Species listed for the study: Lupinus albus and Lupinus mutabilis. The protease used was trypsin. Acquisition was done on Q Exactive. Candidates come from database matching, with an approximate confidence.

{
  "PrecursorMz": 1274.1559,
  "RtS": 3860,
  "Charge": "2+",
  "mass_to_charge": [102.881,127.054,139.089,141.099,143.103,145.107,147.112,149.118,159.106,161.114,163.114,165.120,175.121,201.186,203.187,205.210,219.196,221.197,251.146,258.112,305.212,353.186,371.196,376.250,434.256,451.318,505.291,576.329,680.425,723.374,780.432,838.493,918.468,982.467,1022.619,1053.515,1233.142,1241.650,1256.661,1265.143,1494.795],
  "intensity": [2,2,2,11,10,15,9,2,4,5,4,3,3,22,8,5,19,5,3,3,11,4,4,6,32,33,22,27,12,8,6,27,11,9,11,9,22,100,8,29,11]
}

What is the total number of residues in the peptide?
Length: 18 residues.

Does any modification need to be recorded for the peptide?
Yes; an iTRAQ 8-plex tag on the N-terminus, oxidation on M4 and an iTRAQ 8-plex tag on K18.

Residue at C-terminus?
K = lysine.

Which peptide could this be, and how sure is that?
[iTRAQ8plex]-EAAM[Oxidation]MQATENQALGTTQK[iTRAQ8plex]
Conf.: 90%
Lower-ranked matches: [iTRAQ8plex]-EAAMM[Oxidation]QATENQALGTTQK[iTRAQ8plex] (10%)
Same sequence; the site is what is uncertain.

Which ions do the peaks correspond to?
- cleaved tag, 305.212
- b1, 434.256
- y1, 451.318
- b2, 505.291
- b3, 576.329
- y3, 680.425
- b4, 723.374
- y5, 838.493
- b6-CH4SO, 918.468
- b6, 982.467
- y7, 1022.619
- b7, 1053.515
- precursor-H2O(2+), 1265.143
- y11, 1494.795